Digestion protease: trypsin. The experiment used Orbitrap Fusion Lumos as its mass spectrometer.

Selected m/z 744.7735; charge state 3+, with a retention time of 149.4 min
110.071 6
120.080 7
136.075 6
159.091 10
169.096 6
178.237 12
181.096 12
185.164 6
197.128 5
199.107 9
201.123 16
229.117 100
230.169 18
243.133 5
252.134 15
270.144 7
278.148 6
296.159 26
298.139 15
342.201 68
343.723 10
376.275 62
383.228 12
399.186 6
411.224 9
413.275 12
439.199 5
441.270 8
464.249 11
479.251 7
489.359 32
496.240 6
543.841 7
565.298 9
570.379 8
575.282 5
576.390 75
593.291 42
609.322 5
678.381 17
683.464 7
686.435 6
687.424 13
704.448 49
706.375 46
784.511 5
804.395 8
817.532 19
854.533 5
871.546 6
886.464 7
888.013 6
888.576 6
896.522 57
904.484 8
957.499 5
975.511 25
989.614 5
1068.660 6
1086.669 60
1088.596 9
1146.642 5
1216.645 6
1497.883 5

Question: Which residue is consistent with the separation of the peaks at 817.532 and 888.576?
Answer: Gap 71.044: alanine (A), residue mass 71.037.

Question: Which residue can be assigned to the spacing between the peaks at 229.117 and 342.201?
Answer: Peak-to-peak difference 113.084; matches leucine or isoleucine (L/I), residue mass 113.084.

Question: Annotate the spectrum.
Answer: internal-PA at 169.096 | internal-PT-H2O at 181.096 | internal-VP at 197.128 | internal-PT at 199.107 | a2 at 201.123 | b2 at 229.117 | whole tag at 230.169 | internal-EL at 243.133 | internal-TPA-H2O at 252.134 | internal-TPA at 270.144 | internal-PPT-H2O at 278.148 | internal-PPT at 296.159 | internal-PAE at 298.139 | b3 at 342.201 | y4-H2O++ at 343.723 | y1 at 376.275 | internal-IPTA at 383.228 | internal-TPAE at 399.186 | internal-PAEI at 411.224 | a4 at 413.275 | b4 at 441.270 | internal-PPTPA at 464.249 | y2 at 489.359 | internal-PTPAE at 496.240 | y8++ at 543.841 | y3 at 576.390 | internal-PPTPAE at 593.291 | internal-PTPAEI at 609.322 | y4-H2O at 686.435 | y4-NH3 at 687.424 | y4 at 704.448 | y5 at 817.532 | y6-NH3 at 871.546 | y15-NH3++ at 888.013 | y6 at 888.576 | y15++ at 896.522 | y7 at 989.614 | y8-H2O at 1068.660 | y8 at 1086.669 | b11 at 1146.642

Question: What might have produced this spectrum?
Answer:
1) VELVPPTPAEIPTAIQSLK[TMT6plex], secure

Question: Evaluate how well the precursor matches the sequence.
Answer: Using the theoretical m/z of 744.7733, one obtains an error of +0.3 ppm.